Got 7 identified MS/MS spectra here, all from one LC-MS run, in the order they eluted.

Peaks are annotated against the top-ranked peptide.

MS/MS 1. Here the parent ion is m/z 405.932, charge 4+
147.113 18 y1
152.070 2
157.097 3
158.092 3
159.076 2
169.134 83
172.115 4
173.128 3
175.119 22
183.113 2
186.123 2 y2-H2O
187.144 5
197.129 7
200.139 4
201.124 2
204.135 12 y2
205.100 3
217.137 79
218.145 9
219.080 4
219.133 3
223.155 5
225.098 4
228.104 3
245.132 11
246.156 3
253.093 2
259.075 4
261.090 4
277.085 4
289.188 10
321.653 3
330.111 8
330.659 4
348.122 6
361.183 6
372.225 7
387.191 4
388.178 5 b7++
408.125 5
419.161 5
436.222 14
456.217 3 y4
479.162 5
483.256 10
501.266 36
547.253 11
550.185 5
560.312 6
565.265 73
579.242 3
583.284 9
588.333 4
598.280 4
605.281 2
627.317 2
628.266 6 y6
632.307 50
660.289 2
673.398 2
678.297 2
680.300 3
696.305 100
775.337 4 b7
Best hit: HKDGSYSAFGDHDGK
Estimated confidence: 90%
Calculated mass: 1619.6964 Da
Neutral mass: 1619.699 Da

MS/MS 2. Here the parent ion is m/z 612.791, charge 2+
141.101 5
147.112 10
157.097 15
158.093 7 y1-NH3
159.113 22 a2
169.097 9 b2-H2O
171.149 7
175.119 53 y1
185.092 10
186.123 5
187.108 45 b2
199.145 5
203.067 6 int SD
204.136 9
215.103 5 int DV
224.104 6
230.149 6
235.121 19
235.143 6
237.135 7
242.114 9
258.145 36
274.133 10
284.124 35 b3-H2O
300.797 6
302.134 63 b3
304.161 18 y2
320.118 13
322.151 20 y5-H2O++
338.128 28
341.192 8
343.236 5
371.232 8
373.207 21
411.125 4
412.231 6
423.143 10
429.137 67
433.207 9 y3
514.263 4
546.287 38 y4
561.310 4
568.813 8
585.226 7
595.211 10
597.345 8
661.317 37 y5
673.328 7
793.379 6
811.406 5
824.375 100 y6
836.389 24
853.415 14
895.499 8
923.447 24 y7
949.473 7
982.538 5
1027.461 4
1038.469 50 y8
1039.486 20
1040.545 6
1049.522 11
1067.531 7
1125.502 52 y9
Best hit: VSDVYDIEER
Estimated confidence: 99%
Calculated mass: 1223.5670 Da
Neutral mass: 1223.567 Da

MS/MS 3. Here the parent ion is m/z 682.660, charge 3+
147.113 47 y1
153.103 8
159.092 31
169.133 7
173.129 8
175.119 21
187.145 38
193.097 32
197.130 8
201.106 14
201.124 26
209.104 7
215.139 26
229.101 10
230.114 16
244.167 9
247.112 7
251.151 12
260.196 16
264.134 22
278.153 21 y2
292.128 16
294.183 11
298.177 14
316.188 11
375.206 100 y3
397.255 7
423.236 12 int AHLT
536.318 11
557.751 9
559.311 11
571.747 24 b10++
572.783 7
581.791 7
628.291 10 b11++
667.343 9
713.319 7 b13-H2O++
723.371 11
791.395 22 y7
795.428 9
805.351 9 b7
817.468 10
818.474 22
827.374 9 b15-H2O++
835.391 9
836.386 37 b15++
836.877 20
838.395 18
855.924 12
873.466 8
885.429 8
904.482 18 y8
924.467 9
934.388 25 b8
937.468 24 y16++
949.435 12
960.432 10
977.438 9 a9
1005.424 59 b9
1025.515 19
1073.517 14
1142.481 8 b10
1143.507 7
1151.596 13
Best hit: GDREAFEEAHLTSLDPMK
Estimated confidence: 99%
Calculated mass: 2044.9524 Da
Neutral mass: 2044.958 Da
Likely interfering peptide: TLTIVDTGIGM[Oxidation]TK (2+, m/z 683.37): b2 215.14, b3 316.19, y7 723.37, y8 838.40, y11 1151.60

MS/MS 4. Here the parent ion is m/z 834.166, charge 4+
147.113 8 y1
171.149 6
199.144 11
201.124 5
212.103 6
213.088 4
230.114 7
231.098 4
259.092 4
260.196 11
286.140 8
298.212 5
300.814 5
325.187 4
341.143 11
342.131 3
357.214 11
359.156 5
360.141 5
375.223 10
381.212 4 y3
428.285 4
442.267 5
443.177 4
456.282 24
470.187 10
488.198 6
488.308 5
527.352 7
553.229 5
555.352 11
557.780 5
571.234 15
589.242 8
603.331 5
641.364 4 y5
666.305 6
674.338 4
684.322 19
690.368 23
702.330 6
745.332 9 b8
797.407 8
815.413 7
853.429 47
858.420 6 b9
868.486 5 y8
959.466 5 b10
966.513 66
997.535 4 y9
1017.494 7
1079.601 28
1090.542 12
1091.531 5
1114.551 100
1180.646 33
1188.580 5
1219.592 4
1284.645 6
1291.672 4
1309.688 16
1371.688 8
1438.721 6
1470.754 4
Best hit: GHHADIGGITPGSM[Oxidation]PPHSTTLQQEGAVFLSFK
Estimated confidence: 90%
Calculated mass: 3332.6248 Da
Neutral mass: 3332.635 Da
Likely interfering peptide: AGTEETILYSDIDLK (2+, m/z 834.42): b3 230.11, y2 260.20, b4 359.16, y3 375.22, b5 488.20, y4 488.31, b6 589.24, y5 603.33, y6 690.37, b7 702.33, b8 815.41, y7 853.43, y8 966.51, y9 1079.60, y10 1180.65, y11 1309.69, y12 1438.72

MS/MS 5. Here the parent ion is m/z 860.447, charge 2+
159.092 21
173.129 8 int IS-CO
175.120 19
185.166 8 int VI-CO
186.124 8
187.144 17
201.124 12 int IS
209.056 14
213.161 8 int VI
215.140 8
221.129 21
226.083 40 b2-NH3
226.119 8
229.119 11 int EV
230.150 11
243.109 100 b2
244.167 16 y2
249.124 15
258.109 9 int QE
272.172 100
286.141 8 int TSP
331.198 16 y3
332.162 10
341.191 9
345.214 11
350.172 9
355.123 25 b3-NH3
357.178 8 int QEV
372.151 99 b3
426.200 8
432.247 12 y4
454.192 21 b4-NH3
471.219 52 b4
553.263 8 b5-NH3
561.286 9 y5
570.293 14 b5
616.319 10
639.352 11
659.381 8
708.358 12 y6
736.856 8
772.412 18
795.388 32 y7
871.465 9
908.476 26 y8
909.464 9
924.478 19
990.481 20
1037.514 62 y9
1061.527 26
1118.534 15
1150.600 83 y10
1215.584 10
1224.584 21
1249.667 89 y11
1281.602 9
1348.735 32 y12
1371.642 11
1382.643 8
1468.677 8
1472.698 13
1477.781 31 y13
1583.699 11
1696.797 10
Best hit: NQEVVIEISFETSPK
Estimated confidence: 99%
Calculated mass: 1718.8727 Da
Neutral mass: 1718.879 Da

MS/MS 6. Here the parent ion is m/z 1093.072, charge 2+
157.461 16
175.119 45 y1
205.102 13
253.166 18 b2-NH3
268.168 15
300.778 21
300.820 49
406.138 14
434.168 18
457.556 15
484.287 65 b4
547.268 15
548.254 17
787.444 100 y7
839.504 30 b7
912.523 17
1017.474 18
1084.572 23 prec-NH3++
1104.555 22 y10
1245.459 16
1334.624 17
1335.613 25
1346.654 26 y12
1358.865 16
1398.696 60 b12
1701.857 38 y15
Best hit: IRVDILENQAMDVSNQLAR
Estimated confidence: 90%
Calculated mass: 2184.1321 Da
Neutral mass: 2184.129 Da

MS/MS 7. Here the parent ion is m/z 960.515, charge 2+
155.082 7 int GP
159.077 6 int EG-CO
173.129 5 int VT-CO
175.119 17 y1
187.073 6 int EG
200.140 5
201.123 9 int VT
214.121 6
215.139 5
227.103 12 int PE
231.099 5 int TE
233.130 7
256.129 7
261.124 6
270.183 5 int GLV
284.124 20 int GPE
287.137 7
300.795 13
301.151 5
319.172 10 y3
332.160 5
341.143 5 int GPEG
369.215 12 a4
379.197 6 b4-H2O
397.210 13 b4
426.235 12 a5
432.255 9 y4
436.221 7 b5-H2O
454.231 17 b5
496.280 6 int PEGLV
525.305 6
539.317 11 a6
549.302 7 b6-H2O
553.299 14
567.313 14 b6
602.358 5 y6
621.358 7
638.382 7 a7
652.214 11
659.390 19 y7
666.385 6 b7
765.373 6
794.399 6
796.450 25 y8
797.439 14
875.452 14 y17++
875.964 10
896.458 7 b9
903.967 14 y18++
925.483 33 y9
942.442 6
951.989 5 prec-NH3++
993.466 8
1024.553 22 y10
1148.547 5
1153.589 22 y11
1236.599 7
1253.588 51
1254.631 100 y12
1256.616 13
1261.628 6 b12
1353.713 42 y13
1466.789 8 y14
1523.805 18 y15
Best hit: IGPEGLVTEVEHGGILGSR
Estimated confidence: 99%
Calculated mass: 1919.0112 Da
Neutral mass: 1919.015 Da

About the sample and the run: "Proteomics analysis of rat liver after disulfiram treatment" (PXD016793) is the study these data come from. Derived from Rattus norvegicus. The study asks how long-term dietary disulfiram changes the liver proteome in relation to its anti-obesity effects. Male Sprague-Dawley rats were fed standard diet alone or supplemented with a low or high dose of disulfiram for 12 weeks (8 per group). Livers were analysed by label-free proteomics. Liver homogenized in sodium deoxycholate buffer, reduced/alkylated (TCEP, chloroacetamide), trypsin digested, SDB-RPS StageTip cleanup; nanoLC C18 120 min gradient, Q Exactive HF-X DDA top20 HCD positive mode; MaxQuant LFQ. Conditions of this sample: strain: Sprague-Dawley; material: liver; treatment: disulfiram; dose: 100 mg/kg body weight; medium: standard diet; time: 12 weeks. The peptides result from digestion with trypsin. Acquired with HCD fragmentation.